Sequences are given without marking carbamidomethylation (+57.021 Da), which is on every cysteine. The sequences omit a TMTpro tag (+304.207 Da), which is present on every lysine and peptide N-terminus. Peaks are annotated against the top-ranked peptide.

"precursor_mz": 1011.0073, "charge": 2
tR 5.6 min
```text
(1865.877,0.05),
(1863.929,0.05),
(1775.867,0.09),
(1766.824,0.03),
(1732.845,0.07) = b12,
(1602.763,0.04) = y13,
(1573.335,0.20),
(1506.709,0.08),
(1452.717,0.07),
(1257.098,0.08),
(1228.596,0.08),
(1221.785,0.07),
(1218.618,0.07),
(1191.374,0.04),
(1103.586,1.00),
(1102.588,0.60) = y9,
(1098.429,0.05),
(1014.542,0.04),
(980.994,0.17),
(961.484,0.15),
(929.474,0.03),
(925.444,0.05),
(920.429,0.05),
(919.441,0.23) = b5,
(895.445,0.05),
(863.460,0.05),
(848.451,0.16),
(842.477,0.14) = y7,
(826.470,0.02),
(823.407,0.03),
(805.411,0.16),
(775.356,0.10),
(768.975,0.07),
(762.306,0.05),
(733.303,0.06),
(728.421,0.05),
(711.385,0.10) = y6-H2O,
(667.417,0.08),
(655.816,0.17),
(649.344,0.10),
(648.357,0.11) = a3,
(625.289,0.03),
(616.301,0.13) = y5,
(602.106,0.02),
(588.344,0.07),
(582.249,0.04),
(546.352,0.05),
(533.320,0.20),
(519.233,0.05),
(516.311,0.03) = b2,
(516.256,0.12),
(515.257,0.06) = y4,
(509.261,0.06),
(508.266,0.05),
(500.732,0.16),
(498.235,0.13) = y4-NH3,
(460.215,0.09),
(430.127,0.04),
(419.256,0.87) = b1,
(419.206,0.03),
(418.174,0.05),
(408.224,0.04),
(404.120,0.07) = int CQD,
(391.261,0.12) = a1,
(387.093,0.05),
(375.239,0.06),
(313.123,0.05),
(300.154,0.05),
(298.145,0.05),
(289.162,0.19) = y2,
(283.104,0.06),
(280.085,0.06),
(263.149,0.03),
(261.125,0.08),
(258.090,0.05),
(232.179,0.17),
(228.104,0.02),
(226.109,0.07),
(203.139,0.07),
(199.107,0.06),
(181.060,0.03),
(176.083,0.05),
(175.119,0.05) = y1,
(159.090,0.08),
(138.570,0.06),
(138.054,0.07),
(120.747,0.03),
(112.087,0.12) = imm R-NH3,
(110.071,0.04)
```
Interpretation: NPCQDPYILTPENR
Probability: 99%
Chemical formula: C81[13C]7H138N22[15N]2O28S
Monoisotopic mass: 2020.0009 Da
Backbone bonds with an ion: 8 of 13
Protein: EGF-containing fibulin-like extracellular matrix protein 1 (EFEMP1, Q12805)
Precursor neutral mass: 2020.000 Da

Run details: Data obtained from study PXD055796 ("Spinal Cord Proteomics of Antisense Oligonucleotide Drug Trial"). The analysed material came from Homo sapiens. The sample: run type: fraction series; material: spinal cord tissue; extract: high-pH reversed-phase peptide fraction; fraction: 58. The enzyme used for digestion was trypsin. Note that the data were acquired on Orbitrap Astral with HCD fragmentation.